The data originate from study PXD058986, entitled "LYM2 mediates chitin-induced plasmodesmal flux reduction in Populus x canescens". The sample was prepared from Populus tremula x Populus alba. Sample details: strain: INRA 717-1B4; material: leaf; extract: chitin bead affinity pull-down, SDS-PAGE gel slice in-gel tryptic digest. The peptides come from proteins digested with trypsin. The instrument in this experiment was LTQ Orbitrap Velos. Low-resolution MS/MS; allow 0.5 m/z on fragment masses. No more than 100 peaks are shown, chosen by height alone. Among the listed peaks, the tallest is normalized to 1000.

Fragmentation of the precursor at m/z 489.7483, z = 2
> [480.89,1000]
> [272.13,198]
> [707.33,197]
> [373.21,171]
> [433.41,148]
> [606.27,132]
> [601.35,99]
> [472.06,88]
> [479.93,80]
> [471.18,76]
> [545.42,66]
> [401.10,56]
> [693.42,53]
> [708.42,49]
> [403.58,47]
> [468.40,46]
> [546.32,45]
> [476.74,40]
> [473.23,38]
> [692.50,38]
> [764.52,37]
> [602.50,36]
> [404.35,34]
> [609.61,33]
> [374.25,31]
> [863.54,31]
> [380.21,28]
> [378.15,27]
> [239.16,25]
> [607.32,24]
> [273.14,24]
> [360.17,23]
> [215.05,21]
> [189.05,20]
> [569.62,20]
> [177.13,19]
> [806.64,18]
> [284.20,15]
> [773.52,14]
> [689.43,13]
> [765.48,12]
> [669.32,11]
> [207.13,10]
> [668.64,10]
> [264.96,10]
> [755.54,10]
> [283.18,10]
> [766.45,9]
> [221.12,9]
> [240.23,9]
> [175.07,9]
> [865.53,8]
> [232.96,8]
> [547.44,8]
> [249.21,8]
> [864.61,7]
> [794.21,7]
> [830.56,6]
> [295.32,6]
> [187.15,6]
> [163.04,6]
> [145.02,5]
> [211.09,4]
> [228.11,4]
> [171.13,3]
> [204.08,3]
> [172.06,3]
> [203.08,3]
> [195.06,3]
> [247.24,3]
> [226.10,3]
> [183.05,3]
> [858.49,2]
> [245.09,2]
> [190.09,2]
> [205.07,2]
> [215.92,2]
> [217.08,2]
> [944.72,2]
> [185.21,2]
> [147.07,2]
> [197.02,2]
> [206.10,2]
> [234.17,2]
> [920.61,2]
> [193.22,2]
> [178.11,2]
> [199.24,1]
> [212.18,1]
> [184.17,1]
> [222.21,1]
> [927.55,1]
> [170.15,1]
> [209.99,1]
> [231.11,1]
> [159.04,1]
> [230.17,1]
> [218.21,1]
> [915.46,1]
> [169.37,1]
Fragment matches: 215.05 (b2), 272.13 (y2), 360.17 (b3-H2O), 373.21 (y3), 374.25 (y3 iso1), 378.15 (b3), 433.41 (y7(2+)), 468.40 (y4-H2O), 480.89 (parent-H2O(2+)), 601.35 (y5), 602.50 (y5 iso1), 606.27 (b5), 607.32 (b5 iso1), 707.33 (b6), 708.42 (b6 iso1), 764.52 (y6), 765.48 (y6 iso1)
Top hit: (ac)-ATYDLTPR
Estimated confidence: very strong, 99%
Also possible: -
Calculated mass: 977.4818 Da
Precursor mass error: +0.2 ppm
Matched intensity: 66%
Order not fixed by the main ion series: D4-L5, P7-R8